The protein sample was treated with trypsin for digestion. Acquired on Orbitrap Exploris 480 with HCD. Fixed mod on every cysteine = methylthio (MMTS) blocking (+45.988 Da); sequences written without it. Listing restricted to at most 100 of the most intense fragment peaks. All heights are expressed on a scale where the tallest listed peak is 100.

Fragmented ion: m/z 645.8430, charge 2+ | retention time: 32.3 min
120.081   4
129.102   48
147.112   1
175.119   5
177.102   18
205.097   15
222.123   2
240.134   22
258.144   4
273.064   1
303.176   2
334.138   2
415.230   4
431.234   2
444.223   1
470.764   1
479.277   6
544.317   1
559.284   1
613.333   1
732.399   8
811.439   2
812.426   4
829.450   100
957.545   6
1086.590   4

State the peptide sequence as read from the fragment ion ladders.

Given a precursor m/z of 645.8430 and a charge of 2+, the neutral mass equals 1289.671 Da.

y ions: C-terminus first, starting mass water plus a proton (19.018):
y1 175.119: +156.101 = R
y2 303.176: +128.057 = Q
y3 431.234: +128.058 = Q
y4 544.317: +113.083 = L/I
y6 732.399: +188.082 = maybe S + T; order not shown
y7 829.450: +97.051 = P
y8 957.545: +128.095 = K
y9 1086.590: +129.045 = E
Going from the last y ion to the whole peptide (MH+): 204.09 = maybe F + G; order not shown

Reading the b ions from the N-terminus, with a proton (1.007) as the start:
b2 205.097: +204.090 = maybe F + G; order not shown
b3 334.138: +129.041 = E
b5 559.284: +225.146 = maybe K + P; order not shown

Result: [gap 204.090]EKP[gap 188.082]LQQR, incomplete where a mass is shown. Leu and Ile weigh the same, so both are written L.

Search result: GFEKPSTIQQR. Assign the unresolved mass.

The gap of 204.090 is GF, calculated 204.090.
The gap of 188.082 is ST, calculated 188.080.
Its calculated mass is 1289.673 Da, and the precursor gives 1289.671.

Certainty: 0.99
Peaks accounted for:
y7 829.450
int. EK-H2O 240.134
a2 177.102
b2 205.097
y6 732.399
y8 957.545
y8^2 479.277
y1 175.119
imm(F) 120.081
y9 1086.590
y7^2 415.230
y7-NH3 812.426
int. EK 258.144
y7-H2O 811.439
y3 431.234
b3 334.138
y2 303.176
b4-H2O 444.223
y4 544.317
b5 559.284
y8-NH3^2 470.764